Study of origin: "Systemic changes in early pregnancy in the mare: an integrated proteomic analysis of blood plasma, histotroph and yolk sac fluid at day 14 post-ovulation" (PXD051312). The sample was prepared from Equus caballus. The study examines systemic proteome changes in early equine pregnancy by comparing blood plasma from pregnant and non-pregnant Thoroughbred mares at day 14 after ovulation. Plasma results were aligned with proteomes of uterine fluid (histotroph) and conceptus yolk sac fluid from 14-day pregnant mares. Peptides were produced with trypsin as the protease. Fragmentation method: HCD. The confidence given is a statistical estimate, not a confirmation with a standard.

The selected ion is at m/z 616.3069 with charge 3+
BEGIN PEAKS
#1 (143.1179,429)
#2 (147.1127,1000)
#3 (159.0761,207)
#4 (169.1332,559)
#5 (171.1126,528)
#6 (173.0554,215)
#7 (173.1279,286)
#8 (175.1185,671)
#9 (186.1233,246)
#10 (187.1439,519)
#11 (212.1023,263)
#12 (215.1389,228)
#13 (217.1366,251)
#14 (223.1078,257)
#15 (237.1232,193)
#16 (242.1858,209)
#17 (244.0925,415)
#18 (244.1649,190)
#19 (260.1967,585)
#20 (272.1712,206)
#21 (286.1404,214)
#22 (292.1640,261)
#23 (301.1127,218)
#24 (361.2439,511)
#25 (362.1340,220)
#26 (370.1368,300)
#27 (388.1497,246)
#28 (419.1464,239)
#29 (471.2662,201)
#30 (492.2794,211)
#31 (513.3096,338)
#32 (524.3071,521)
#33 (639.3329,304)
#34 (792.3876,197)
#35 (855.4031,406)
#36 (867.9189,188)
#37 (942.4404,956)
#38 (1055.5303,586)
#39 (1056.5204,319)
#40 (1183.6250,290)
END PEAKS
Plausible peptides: {"LGDQSYKLSSEDYTLK": "99%"}
Modifications: none
Calculated mass: 1845.8996 Da
Mass error: -0.4 ppm
Explained intensity: 62%
Cleavages seen: 11 of 15
Protein: Cathepsin D (CTSD, A0A9L0TJA6)
Location: 344-359
Organism: Equus caballus
Observed mass: 1845.899 Da
What each peak is: 147.1127 y1 | 942.4404 y8 | 1055.5303 y9 | 260.1967 y2 | 171.1126 b2 | 524.3071 y4 | 187.1439 internal TL-CO | 361.2439 y3 | 143.1179 a2 | 244.0925 internal DQ | 855.4031 y7 | 639.3329 y5 | 1183.6250 y10 | 292.1640 internal YK | 215.1389 internal TL | 301.1127 internal GDQ | 173.0554 internal GD | 286.1404 b3 | 492.2794 internal SYKL | 242.1858 y2-H2O | 792.3876 b7